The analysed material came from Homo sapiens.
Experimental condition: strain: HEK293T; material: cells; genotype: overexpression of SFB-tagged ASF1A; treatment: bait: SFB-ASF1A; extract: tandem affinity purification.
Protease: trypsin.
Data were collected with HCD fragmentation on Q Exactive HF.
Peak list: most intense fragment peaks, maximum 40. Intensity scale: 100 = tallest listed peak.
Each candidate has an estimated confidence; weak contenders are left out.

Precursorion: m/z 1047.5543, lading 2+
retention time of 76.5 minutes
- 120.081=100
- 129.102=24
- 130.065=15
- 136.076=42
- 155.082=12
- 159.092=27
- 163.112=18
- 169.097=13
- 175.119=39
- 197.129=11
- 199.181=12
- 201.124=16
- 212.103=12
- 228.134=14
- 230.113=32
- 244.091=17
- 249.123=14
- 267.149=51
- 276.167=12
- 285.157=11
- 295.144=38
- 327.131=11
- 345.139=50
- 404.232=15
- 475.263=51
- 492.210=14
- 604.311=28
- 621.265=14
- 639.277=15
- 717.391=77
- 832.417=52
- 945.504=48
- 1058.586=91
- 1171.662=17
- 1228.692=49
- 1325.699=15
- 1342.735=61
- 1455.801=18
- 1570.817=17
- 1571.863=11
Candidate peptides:
1. FFTQDINGILLDIEAQTR: 99%
Elemental formula: C94H148N24O30 | Matched intensity: 79% | Cleavages seen: 13 of 17 | From protein: Ubinuclein-1 (UBN1, Q9NPG3) | Protein's organism: Homo sapiens | Precursor neutral mass: 2093.094 Da | Order taken from the database: T3-D5, A15-Q16
Peaks accounted for:
- 120.081=100 = Imm-F
- 129.102=24 = ?
- 130.065=15 = ?
- 136.076=42 = ?
- 155.082=12 = ?
- 159.092=27 = ?
- 163.112=18 = ?
- 169.097=13 = ?
- 175.119=39 = y1
- 197.129=11 = ?
- 199.181=12 = ?
- 201.124=16 = ?
- 212.103=12 = internal TQ-H2O
- 228.134=14 = internal IN
- 230.113=32 = internal TQ
- 244.091=17 = internal QD
- 249.123=14 = internal FT
- 267.149=51 = a2
- 276.167=12 = y2
- 285.157=11 = internal ING
- 295.144=38 = b2
- 327.131=11 = internal TQD-H2O
- 345.139=50 = internal TQD
- 404.232=15 = ?
- 475.263=51 = y4
- 492.210=14 = internal FTQD
- 604.311=28 = y5
- 621.265=14 = b5-H2O
- 639.277=15 = b5
- 717.391=77 = y6
- 832.417=52 = y7
- 945.504=48 = y8
- 1058.586=91 = y9
- 1171.662=17 = y10
- 1228.692=49 = y11
- 1325.699=15 = y12-NH3
- 1342.735=61 = y12
- 1455.801=18 = ?
- 1570.817=17 = ?
- 1571.863=11 = ?